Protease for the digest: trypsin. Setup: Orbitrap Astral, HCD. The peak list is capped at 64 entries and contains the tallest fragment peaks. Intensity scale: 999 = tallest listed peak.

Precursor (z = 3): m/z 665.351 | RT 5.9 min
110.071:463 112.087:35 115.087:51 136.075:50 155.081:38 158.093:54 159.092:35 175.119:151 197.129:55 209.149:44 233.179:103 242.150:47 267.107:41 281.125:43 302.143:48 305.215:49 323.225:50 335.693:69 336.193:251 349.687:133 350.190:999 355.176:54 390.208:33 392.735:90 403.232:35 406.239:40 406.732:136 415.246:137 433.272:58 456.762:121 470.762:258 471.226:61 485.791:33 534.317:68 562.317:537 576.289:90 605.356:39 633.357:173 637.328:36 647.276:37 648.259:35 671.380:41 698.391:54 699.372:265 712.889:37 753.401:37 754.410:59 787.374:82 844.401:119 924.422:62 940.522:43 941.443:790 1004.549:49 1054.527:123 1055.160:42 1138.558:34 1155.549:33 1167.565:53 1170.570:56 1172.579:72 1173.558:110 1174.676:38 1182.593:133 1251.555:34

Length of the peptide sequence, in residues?
The peptide is 16 residues long.

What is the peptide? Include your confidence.
1. (tmtpro)-AGEHIQLPGGSFGYTR | 0.99

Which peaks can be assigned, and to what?
350.190 [b(4)++], 941.443 [y(9)], 562.317 [b(3)], 110.071 [Imm-H], 699.372 [b(4)], 470.762 [b(6)++], 175.119 [y(1)], 406.732 [b(5)++], 1182.593 [y(11)], 1054.527 [y(10)], 844.401 [y(8)], 787.374 [y(7)], 534.317 [a(3)], 924.422 [y(9)-NH3], 471.226 [y(9)++], 433.272 [b(2)], 158.093 [y(1)-NH3], 136.075 [Imm-Y], 305.215 [whole tag], 242.150 [internal-IQ], 940.522 [b(6)], 267.107 [internal-EH], 671.380 [a(4)], 155.081 [internal-PG], 112.087 [Imm-R-NH3]

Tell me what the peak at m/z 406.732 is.
The annotation at m/z 406.732 is b(5)++, which stands for the first 5 residues (AGEHI), charge 2+.

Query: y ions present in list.
y1, y7, y8, y9, y10 and y11.